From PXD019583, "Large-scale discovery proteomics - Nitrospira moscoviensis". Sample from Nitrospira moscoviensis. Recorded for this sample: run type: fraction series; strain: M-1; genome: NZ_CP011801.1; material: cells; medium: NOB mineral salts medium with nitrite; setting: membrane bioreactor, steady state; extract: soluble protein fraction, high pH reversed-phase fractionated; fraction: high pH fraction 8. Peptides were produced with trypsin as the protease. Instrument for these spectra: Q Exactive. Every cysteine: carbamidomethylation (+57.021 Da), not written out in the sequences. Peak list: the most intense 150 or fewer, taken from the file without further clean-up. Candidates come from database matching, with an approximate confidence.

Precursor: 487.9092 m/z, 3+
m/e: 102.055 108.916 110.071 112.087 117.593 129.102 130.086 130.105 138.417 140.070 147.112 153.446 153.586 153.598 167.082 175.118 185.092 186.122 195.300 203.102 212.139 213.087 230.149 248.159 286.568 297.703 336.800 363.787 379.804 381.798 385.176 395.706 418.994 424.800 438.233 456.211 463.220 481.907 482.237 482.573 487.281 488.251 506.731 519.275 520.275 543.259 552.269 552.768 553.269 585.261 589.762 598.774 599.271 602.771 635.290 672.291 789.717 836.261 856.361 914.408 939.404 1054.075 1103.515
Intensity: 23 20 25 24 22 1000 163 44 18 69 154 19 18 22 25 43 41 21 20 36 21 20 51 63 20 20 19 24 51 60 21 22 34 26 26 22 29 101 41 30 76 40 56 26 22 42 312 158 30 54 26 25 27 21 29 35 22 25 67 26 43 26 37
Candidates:
#1 ETKPTDRDSPSTK | fairly confident, 90%
Theoretical neutral mass: 1460.7107 Da
Precursor error: -3.4 ppm
Matched intensity: 70%
Bond coverage: 5 of 12
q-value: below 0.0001
Organism: Nitrospira moscoviensis
Precursor neutral mass: 1460.706 Da
Fragment assignments:
129.102  y1-H2O
552.269  y10(2+)
130.086  y1-NH3
552.768  y10(2+)+i
147.112  y1
481.907  prec-H2O(3+)
248.159  y2
506.731  b9-H2O(2+)
585.261  int(PTDRD)
230.149  y2-H2O
130.105  y1-H2O+i
543.259  y10-H2O(2+)
482.237  prec-H2O(3+)+i
1103.515  y10
203.102  a2
672.291  int(PTDRDS)
553.269  y10(2+)+2i
482.573  prec-H2O(3+)+2i
463.220  b8-H2O(2+)
599.271  b11-NH3(2+)
519.275  y5
438.233  b4-H2O
598.774  b11-H2O(2+)
112.087  Imm-R-NH3
102.055  a1
395.706  y7(2+)
213.087  b2-H2O